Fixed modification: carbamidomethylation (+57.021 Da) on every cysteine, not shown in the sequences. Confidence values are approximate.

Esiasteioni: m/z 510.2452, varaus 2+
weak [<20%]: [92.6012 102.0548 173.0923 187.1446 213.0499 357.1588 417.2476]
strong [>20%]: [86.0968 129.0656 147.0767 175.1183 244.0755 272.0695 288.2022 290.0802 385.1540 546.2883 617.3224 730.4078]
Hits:
- ECLAEELR - 99%
PTMs: only the fixed ones
Error: +0.5 ppm
Explained intensity: 75%
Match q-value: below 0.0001
Order not shown by the fragments: E1-C2
Marked peaks:
  86.10 L/I immonium
  102.05 a_1
  175.12 y_1
  272.07 b_2-H2O
  288.20 y_2
  290.08 b_2
  385.15 b_3-H2O
  417.25 y_3
  546.29 y_4
  617.32 y_5
  730.41 y_6

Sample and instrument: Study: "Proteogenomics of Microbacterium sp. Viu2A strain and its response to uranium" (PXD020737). Origin (species): Microbacterium sp. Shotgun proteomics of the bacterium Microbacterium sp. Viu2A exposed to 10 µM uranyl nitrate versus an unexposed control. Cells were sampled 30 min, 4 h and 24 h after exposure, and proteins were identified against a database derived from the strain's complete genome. Recorded for this sample: strain: Viu2A. Peptides were produced with trypsin as the protease. The mass spectrometer was Q Exactive HF.